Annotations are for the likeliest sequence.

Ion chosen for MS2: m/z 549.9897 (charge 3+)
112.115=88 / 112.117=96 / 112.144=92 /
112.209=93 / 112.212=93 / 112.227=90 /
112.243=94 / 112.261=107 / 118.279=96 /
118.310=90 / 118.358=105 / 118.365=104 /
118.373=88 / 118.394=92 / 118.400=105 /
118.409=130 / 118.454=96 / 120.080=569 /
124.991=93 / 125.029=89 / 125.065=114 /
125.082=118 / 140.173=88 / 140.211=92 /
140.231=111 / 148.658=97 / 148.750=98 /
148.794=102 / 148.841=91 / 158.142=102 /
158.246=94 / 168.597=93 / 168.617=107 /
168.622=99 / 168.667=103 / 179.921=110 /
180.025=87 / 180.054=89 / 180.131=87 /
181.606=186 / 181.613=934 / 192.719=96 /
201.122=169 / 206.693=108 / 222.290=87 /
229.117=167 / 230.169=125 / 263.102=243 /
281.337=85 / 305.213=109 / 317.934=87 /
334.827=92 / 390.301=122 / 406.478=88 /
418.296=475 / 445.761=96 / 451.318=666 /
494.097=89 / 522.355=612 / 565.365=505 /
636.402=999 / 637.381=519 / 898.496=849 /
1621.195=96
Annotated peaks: 120.080 F immonium; 201.122 int DL-CO; 229.117 int DL; 263.102 int FD; 305.213 cleaved tag; 390.301 a1; 418.296 b1; 451.318 y1; 522.355 y2; 565.365 b2; 636.402 b3; 637.381 y3; 898.496 b5
Candidate: (tmtpro)-IFAFDLDAK(tmtpro) (99%)
Modifications: a TMTpro tag on the N-terminus and a TMTpro tag on K9; Elemental formula: C66[13C]14H124N12[15N]4O20; Precursor error: -3.4 ppm; Explained intensity: 50%; Bond coverage: 7 of 8; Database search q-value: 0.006; Organism: Homo sapiens; Observed mass: 1646.947 Da

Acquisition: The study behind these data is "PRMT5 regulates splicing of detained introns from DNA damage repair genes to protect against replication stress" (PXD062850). Sample species: Homo sapiens. Sample details: material: Merkel cell carcinoma cells. Cleaved with trypsin. For these measurements the instrument was Orbitrap Eclipse and fragmentation was done by HCD.